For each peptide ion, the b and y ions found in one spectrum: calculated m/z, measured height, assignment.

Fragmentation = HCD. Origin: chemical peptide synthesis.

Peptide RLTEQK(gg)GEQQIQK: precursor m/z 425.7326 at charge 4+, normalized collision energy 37
```text
500.283=100 (b4)
270.192=88 (b2)
628.341=85 (b5)
371.240=79 (b3)
147.113=58 (y1)
388.255=38 (y3)
275.171=36 (y2)
516.314=17 (y4)
830.437=9 (y7)
870.479=9 (b6)
644.373=7 (y5)
```

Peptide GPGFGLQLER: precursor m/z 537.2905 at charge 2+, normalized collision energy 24
```text
715.410=100 (y6)
919.500=48 (y8)
508.780=30 (y9^2)
545.304=26 (y4)
359.171=22 (b4)
862.478=20 (y7)
155.081=19 (b2)
212.103=19 (b3)
417.246=15 (y3)
658.388=14 (y5)
529.277=12 (b6)
175.119=11 (y1)
304.162=7 (y2)
416.193=5 (b5)
657.336=5 (b7)
431.743=4 (y7^2)
770.420=3 (b8)
460.253=2 (y8^2)
```

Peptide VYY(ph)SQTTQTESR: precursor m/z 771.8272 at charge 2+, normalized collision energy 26
```text
1280.516=100 (y10)
1037.486=95 (y9)
506.169=86 (b3)
822.395=76 (y7)
722.293=63 (y11^2)
263.139=50 (b2)
492.241=41 (y4)
620.300=33 (y5)
950.454=30 (y8)
1281.504=30 (b10)
262.151=24 (y2)
593.201=22 (b4)
391.194=18 (y3)
640.761=12 (y10^2)
1051.413=8 (b8)
175.119=7 (y1)
923.355=6 (b7)
1443.579=4 (y11)
1152.461=2 (b9)
475.731=1 (y8^2)
519.247=1 (y9^2)
```

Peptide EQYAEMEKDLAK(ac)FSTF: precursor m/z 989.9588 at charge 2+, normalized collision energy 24
```text
739.845=100 (b12^2)
1478.683=53 (b12)
267.134=43 (y2)
1308.578=43 (b11)
813.379=35 (b13^2)
1237.541=32 (b10)
671.340=28 (y5)
501.234=25 (y4)
258.108=24 (b2)
1625.752=24 (b13)
354.166=22 (y3)
1098.583=11 (y9)
881.335=10 (b7)
1558.746=10 (y13)
1358.666=9 (y11)
166.086=8 (y1)
1712.784=8 (b14)
1124.456=7 (b9)
1487.709=7 (y12)
421.172=6 (b3)
752.292=6 (b6)
```